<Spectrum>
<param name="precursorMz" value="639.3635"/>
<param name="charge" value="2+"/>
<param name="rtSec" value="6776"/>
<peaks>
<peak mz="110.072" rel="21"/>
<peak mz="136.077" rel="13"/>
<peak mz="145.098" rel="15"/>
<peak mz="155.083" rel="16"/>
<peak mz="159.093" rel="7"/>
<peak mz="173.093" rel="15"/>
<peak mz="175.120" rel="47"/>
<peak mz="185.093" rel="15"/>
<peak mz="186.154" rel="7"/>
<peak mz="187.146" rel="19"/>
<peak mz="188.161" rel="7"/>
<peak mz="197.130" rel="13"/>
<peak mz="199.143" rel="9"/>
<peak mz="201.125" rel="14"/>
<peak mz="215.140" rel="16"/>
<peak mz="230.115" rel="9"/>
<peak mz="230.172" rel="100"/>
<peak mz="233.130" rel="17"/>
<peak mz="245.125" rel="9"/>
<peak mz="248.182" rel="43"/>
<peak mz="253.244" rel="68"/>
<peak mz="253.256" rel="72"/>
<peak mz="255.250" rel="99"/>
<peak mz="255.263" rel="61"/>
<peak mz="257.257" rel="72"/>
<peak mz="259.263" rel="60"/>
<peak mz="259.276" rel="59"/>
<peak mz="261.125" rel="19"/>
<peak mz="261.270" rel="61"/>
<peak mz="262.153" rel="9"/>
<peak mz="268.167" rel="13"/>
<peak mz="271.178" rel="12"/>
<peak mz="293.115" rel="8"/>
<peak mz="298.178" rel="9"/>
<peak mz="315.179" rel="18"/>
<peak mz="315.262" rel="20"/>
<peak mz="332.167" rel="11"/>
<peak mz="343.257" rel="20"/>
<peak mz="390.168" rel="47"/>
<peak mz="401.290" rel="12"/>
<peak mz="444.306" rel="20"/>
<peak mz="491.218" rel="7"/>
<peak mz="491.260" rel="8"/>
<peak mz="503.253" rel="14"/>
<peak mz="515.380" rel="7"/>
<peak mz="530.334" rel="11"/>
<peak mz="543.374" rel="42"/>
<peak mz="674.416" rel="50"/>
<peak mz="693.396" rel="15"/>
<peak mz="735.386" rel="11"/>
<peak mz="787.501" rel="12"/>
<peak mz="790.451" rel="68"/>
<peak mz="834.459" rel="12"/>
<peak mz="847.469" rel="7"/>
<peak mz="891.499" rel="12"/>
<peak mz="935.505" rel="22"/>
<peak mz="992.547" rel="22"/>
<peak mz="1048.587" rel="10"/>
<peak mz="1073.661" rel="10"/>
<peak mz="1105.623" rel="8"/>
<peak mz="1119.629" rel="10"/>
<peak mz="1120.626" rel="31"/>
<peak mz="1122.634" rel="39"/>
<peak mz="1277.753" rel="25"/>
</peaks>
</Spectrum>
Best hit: ATLTTPYEIIR
How sure: 0.99
PTMs: none | Calculated monoisotopic mass: 1276.7027 Da | Error: +7.6 ppm | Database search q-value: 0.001 | Organism: Mytilus galloprovincialis
Annotated peaks: y6 = 790.451 | y1 = 175.120 | y8 = 992.547 | b2-H2O = 155.083 | b2 = 173.093 | y5 = 693.396 | a2 = 145.098 | imm(Y) = 136.077 | b3-H2O = 268.167 | y2-NH3 = 271.178 | y3 = 401.290 | y7 = 891.499 | y4 = 530.334 | y9 = 1105.623

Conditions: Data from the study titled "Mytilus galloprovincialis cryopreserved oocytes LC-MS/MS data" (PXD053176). The biological material was derived from Mytilus galloprovincialis. The sample: material: oocytes; multiplexed conditions: seawater control, DMSO 1.5 M, ethylene glycol 1.5 M, each cryoprotectant with flash freezing or monitored slow freezing; fraction: 8. Proteins were cut into peptides with trypsin. What were the spectra measured on? LTQ Orbitrap Elite.